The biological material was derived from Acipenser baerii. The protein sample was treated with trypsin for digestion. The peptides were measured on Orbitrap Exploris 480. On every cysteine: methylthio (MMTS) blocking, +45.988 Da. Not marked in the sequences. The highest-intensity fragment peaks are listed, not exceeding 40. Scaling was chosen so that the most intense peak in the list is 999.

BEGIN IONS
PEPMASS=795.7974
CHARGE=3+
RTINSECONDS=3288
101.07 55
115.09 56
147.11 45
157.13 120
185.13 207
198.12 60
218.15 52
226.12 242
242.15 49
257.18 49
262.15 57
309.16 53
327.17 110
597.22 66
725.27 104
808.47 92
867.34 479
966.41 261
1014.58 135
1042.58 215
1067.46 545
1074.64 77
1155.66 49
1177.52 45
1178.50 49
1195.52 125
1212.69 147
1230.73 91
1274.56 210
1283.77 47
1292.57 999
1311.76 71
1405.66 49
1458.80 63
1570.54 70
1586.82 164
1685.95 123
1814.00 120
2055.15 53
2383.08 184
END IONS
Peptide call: TPTALRPAPHLGVFQVQLQIAK, 90%
Elemental formula: C110H181N31O28
Precursor error: +0.5 ppm
Backbone bonds with an ion: 9 of 21
Measured neutral mass: 2384.370 Da
Order not fixed by the main ion series: T1-A8, P9-H10, F14-V16, L18-Q19, A21-K22
Matched peaks:
218.15	y2
1074.64	y9
1230.73	y11
808.47	b8
1042.58	b10
1155.66	b11
1212.69	b12
1311.76	b13
1685.95	b16
1814.00	b17
2055.15	b19
1014.58	a10
101.07	imm Q
Further peaks fit a co-eluting peptide: ALLPQTVAAQCGESR (2+, m/z 795.39): b2 185.13, y2 262.15, y6 725.27, y8 867.34, y9 966.41, y10 1067.46, y11 1195.52, y12 1292.57, y13 1405.66